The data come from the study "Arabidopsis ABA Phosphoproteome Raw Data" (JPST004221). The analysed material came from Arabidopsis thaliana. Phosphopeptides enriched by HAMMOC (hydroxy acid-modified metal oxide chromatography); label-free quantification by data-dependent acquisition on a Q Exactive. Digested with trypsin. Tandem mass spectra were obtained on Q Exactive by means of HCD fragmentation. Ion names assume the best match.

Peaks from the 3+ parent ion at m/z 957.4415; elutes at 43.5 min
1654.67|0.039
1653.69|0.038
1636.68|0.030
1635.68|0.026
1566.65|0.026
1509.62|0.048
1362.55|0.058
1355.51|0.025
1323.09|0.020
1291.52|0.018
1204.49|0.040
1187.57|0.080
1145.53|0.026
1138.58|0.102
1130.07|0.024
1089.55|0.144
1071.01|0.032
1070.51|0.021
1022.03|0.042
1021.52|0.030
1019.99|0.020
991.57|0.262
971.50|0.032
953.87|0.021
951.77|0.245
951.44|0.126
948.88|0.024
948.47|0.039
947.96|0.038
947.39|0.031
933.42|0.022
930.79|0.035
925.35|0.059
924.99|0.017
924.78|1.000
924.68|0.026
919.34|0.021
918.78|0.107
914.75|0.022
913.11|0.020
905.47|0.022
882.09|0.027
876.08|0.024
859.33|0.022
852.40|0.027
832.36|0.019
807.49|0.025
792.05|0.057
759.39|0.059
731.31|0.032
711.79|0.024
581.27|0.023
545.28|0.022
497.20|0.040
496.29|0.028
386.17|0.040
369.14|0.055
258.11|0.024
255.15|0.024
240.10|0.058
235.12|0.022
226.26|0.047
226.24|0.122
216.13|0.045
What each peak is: [(581.27, "y5"), (905.47, "y8 +PAR"), (1089.55, "y10 +PS"), (545.28, "y10^2"), (1019.99, "y19^2"), (1070.51, "y20^2 +T"), (1187.57, "y22^2 +PH"), (240.10, "b2 +(pyro)-QQ"), (369.14, "b3 +E"), (497.20, "b4 +Q"), (731.31, "b6 +PH"), (832.36, "b7 +T"), (947.39, "b8 +D"), (1204.49, "b10 +QE"), (1291.52, "b11 +S"), (1362.55, "b12 +A"), (1509.62, "b13 +F"), (1566.65, "b14 +G"), (1653.69, "b15 +S"), (1145.53, "b21^2"), (807.49, "y8-98"), (991.57, "y10-98"), (496.29, "y10-98^2"), (1021.52, "y20-98^2"), (1138.58, "y22-98^2"), (1635.68, "b15-18"), (924.78, "prec-98^3"), (951.44, "prec-18^3"), (951.77, "prec-17^3"), (216.13, "internal SK"), (235.12, "internal PH"), (258.11, "internal QE"), (386.17, "internal QEQ"), (1022.03, "y20-98^2 iso1"), (1071.01, "y20^2 iso1"), (1636.68, "b15-18 iso1")]
Potential peptides:
1. (pyro)-QQEQPHTDQESAFGSKPSPARPVS(ph)AK, very strong
Precursor error: -0.2 ppm
Explained intensity: 74%
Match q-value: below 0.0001
Order not shown by the fragments: Q1-Q2, P5-H6, Q9-E10, P17-S18, P19-R21, P22-K26